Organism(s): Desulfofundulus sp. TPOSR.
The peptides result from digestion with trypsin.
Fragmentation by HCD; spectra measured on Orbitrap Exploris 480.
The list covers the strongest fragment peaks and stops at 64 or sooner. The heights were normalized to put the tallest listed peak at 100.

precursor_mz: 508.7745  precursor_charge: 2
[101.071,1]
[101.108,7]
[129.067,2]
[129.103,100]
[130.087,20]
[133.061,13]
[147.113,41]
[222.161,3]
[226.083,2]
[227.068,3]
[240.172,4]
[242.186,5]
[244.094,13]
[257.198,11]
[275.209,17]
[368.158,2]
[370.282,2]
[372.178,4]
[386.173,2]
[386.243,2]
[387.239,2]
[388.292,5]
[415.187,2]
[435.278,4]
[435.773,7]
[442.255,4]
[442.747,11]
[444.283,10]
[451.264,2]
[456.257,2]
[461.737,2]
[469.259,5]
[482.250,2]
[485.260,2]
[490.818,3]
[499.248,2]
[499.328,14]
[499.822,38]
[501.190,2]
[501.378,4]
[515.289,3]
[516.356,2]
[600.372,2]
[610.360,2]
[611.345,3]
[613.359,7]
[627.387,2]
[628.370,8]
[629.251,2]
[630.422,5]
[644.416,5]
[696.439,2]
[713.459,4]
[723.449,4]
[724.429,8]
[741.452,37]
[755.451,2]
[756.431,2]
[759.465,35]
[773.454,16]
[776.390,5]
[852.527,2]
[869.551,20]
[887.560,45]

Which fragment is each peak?
147.113 is y1 +K; 275.209 is y2 +K; 388.292 is y3 +L; 516.356 is y4 +Q; 644.416 is y5 +Q; 773.454 is y6 +E; 451.264 is y7^2 +Q; 244.094 is b2 +DQ; 501.190 is b4 +EQ; 629.251 is b5 +Q; 129.103 is y1-H2O; 130.087 is y1-NH3; 370.282 is y3-H2O; 499.328 is y4-NH3; 627.387 is y5-NH3; 755.451 is y6-H2O; 756.431 is y6-NH3; 442.255 is y7-H2O^2; 442.747 is y7-NH3^2; 226.083 is b2-H2O; 227.068 is b2-NH3; 101.071 is imm. Q; 101.108 is imm. K

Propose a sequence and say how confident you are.
DQEQQLKK
Confidence: 99%
Probable co-eluting peptide: KKEELLKK (2+), giving 257.198 is b2; 386.243 is b3; 501.378 is y4; 628.370 is b5; 630.422 is y5; 741.452 is b6; 759.465 is y6; 869.551 is b7; 887.560 is y7